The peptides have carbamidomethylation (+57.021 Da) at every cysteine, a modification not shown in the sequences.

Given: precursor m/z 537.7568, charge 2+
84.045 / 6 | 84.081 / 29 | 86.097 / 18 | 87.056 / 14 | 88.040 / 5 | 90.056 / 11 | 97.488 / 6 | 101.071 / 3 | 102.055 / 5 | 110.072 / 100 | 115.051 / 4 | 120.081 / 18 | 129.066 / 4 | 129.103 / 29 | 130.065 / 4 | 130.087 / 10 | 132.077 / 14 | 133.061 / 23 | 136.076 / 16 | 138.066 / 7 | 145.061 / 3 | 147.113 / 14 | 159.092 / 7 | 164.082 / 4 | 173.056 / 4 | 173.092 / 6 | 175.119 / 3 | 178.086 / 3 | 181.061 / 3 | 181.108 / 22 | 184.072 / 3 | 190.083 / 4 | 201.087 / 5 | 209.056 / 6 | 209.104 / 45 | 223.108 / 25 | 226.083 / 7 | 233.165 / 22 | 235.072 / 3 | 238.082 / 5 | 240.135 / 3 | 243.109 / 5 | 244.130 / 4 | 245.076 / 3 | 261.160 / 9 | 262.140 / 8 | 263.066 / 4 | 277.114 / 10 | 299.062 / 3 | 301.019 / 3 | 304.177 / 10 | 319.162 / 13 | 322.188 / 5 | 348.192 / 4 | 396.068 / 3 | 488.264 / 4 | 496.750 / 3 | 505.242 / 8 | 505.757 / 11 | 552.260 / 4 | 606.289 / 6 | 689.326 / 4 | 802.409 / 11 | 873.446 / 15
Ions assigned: y1 147.113, y2 262.140, y3 319.162, y4 505.242, y5 606.289, b2 209.104, b3 322.188, y1-H2O 129.103, y1-NH3 130.087, y2-H2O 244.130, y6-CH4SO 689.326, y7-CH4SO 802.409, y8-CH4SO 873.446, b3-H2O 304.177, b5-H2O 552.260, a2 181.108, precursor-CH4SO++ 505.757, internal GD-CO 145.061, internal GD 173.056, imm. K-NH3 84.081, imm. L/I 86.097, imm. D 88.040, imm. H 110.072, imm. W 159.092
Possible sequences: {"HALM[+15.9949]TWGDK": "almost certain"}
Modifications: oxidation on M4
Elemental formula: C47H71N13O14S
Theoretical neutral mass: 1073.4964 Da
Matched intensity: 57%
Backbone bonds with an ion: 7 of 8
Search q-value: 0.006
Measured neutral mass: 1073.499 Da
Order not shown by the fragments: H1-A2

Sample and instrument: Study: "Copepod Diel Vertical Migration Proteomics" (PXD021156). Sample details: organism: Pleuromamma xiphias; material: whole body (single copepod); setting: open ocean, subtropical Atlantic, plankton tow. Protein digestion was performed with trypsin. Instrument: Q Exactive (fragmentation by HCD).